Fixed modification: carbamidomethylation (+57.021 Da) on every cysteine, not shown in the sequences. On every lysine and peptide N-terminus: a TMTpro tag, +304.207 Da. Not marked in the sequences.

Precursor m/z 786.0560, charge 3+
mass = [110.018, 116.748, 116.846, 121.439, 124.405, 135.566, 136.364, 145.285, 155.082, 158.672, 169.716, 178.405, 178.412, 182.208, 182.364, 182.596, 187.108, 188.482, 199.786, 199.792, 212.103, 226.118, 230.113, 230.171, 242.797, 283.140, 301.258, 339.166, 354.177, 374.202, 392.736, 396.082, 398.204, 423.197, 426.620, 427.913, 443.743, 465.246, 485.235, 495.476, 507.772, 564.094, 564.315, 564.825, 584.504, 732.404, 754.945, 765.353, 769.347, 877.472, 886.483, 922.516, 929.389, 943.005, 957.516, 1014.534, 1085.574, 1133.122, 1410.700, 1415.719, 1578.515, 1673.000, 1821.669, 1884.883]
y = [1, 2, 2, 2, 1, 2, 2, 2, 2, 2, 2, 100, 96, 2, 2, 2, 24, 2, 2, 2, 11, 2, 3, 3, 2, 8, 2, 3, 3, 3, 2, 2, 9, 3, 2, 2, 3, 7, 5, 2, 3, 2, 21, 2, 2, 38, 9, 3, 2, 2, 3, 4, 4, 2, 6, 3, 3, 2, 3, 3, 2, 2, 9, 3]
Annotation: 187.108: y2, 398.204: y4, 465.246: b1, 564.315: b2, 732.404: b4, 886.483: b6, 957.516: b7, 1014.534: b8, 1085.574: b9, 283.140: y3-H2O, 226.118: APG internal, 354.177: PGAGA internal, 485.235: PSATQ internal
Call: CVPAPGAGASGGTSPSATQPNPA, strong, 90%
Molecular formula: C92[13C]7H159N27[15N]2O35S
Matched intensity: 28%
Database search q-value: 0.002
Order not fixed by the main ion series: P3-A4, P5-G6, S10-Q19, P20-N21, P22-A23

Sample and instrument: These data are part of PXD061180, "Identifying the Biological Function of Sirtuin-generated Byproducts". Derived from Homo sapiens. Conditions of this sample: strain: HCT116; material: cell lysate; extract: soluble fraction after 48-58 °C heat gradient; multiplexed treatments: water control, O-acetyl-ADP-ribose, ADP-ribose, nicotinamide, NAD, AMP (1 mM each). Digestion was done with trypsin. Instrument used: Orbitrap Fusion Lumos. Fragmentation used: HCD.